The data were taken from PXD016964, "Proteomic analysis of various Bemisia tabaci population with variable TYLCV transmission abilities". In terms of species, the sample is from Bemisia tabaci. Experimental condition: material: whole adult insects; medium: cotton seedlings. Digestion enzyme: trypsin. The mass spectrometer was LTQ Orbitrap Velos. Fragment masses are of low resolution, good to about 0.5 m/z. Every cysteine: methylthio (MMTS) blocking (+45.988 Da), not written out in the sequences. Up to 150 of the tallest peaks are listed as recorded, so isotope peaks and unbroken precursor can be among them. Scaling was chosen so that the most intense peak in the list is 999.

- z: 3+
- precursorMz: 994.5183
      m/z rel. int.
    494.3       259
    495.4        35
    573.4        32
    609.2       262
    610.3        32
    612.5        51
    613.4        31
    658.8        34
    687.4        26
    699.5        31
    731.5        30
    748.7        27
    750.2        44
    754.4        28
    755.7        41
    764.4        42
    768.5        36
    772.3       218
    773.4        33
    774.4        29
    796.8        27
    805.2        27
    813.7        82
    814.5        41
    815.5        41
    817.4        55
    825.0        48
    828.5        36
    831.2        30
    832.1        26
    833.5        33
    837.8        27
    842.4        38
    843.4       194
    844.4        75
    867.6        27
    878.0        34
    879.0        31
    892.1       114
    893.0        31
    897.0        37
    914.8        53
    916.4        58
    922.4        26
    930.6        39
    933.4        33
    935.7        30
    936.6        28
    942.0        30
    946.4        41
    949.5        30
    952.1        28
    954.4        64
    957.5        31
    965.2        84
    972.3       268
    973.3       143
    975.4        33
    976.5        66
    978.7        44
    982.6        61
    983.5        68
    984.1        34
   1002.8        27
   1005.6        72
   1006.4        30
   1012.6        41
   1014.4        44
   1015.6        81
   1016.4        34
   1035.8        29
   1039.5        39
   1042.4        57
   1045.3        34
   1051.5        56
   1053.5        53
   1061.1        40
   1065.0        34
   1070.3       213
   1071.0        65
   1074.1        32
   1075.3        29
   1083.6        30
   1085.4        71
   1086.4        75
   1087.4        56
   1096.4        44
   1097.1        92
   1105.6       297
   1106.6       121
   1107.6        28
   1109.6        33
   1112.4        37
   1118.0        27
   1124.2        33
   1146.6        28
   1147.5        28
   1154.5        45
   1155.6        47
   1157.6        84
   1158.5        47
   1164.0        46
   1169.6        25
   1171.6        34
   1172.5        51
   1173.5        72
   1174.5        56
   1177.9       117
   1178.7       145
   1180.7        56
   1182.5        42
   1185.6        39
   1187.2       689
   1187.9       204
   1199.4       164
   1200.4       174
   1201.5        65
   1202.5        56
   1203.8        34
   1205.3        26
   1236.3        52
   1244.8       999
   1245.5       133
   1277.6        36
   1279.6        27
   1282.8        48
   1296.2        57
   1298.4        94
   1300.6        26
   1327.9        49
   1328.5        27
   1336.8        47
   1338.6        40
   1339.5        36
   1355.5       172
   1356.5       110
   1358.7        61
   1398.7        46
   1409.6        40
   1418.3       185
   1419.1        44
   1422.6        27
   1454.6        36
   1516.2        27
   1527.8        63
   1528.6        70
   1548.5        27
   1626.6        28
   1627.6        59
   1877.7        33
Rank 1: KVIISAPSADAPMFVVGVNLEAYDPSYK
Estimated probability: 0.99
Modifications: none
Molecular formula: C137H213N31O41S
Theoretical neutral mass: 2980.5256 Da
Error: +2.5 ppm
Explained intensity: 49%
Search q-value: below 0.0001
From protein: Glyceraldehyde-3-phosphate dehydrogenase (BEMITA_LOCUS8177, M9V879)
Precursor neutral mass: 2980.533 Da
Assigned peaks:
494.3: y4
495.4: y4 M+1
609.2: y5
610.3: y5 M+1
612.5: b6
772.3: y6
773.4: y6 M+1
813.7: b16++
843.4: y7
844.4: y7 M+1
892.1: b18++
965.2: y17++
972.3: y8
973.3: y8 M+1
982.6: b10
1053.5: b11
1070.3: b21++
1085.4: y9
1097.1: b22-NH3++ or b22-H2O++
1105.6: b22++
1187.2: b23++
1199.4: y10
1244.8: b24++
1298.4: y11
1355.5: y12
1356.5: y12 M+1
1418.3: b27++ or y27-H2O++
1454.6: y13
1527.8: b15
1528.6: b15 M+1